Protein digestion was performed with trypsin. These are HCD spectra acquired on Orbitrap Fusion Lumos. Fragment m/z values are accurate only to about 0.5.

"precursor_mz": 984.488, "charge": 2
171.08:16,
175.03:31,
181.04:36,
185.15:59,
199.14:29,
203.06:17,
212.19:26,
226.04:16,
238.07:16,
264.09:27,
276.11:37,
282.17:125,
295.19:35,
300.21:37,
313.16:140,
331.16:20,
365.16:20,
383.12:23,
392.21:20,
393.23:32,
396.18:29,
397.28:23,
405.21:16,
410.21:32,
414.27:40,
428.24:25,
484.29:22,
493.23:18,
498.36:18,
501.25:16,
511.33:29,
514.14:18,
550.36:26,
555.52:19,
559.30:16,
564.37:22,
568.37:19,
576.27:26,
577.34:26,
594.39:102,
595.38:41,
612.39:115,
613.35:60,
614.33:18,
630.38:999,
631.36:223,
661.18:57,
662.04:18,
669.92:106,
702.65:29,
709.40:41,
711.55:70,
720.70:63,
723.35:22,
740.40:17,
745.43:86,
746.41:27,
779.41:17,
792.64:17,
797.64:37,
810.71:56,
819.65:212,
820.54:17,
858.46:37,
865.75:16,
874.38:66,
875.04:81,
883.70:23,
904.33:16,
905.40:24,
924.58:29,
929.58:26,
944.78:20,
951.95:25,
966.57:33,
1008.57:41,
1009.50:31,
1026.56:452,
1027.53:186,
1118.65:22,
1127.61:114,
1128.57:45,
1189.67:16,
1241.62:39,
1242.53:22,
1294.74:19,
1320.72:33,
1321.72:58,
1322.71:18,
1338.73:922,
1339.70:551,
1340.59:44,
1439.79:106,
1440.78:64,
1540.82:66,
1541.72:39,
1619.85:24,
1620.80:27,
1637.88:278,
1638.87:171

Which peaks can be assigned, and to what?
y2 (276.11) | y6 (745.43) | y7 (858.46) | y8 (929.58) | y9 (1026.56) | y10 (1127.61) | y10^2+ (564.37) | y11 (1241.62) | y12 (1338.73) | y12^2+ (669.92) | y13 (1439.79) | y14 (1540.82) | y15 (1637.88) | y15^2+ (819.65) | y16^2+ (883.70) | b3 (331.16) | b4 (428.24) | y9-18 (1008.57) | y15-18 (1619.85) | y15-17 (1620.80) | b2-18 (185.15) | b3-18 (313.16) | b4-18 (410.21) | b5-18 (511.33) | b7-18 (709.40) | b9-18 (924.58) | b6-18 or y5-18 (612.39) | y5 or b6 (630.38) | y6 iso1 (746.41) | y9 iso1 (1027.53) | y10 iso1 (1128.57) | y11 iso1 (1242.53) | y12 iso1 (1339.70) | y13 iso1 (1440.78) | y14 iso1 (1541.72) | y15 iso1 (1638.87)

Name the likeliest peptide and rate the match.
TTQPTTPNTPALDPQETR
How sure: 99%
Alternative assignments: none found

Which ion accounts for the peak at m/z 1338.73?
m/z: 1338.73 | Ion: y12 | Description: the last 12 residues (PNTPALDPQETR), charge 1+

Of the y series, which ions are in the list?
y2, y6, y7, y8, y9, y10, y11, y12, y13, y14, y15 and y16.

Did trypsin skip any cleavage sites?
Missed cleavages: none.

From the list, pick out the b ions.
b3 and b4.